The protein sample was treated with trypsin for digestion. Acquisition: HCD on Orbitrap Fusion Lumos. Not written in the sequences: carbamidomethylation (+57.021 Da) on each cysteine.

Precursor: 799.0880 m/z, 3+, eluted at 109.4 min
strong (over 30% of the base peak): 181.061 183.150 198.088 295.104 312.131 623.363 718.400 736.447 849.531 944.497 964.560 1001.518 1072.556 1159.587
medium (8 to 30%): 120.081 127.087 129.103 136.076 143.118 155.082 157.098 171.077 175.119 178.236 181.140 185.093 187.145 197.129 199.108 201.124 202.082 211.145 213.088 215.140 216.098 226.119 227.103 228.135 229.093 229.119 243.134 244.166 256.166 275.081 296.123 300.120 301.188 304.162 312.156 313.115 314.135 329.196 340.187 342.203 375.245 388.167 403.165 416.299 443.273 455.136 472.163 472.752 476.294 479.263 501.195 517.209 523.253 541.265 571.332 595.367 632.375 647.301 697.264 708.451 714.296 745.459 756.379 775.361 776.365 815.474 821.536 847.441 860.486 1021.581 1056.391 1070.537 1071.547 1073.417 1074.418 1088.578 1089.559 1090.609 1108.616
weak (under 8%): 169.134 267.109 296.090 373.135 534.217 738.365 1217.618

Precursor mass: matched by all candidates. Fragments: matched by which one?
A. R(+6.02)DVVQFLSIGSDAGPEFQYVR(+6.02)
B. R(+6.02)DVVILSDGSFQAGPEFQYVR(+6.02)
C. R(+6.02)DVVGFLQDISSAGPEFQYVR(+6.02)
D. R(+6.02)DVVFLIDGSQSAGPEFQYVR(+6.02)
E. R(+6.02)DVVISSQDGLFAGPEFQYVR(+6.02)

Final answer: D, R(+6.02)DVVFLIDGSQSAGPEFQYVR(+6.02).

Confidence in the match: 0.99
Peak labels: 120.081 imm F | 136.076 imm Y | 181.140 y1 | 198.088 int SAG-H2O | 216.098 int SAG | 226.119 int AGP | 342.203 int LID | 443.273 y3 | 472.752 y7++ | 476.294 b4 | 571.332 y4 | 595.367 a5 | 623.363 b5 | 708.451 a6 | 718.400 y5 | 736.447 b6 | 821.536 a7 | 847.441 y6 | 849.531 b7 | 944.497 y7 | 964.560 b8 | 1001.518 y8 | 1021.581 b9 | 1072.556 y9 | 1090.609 b10-H2O | 1108.616 b10 | 1159.587 y10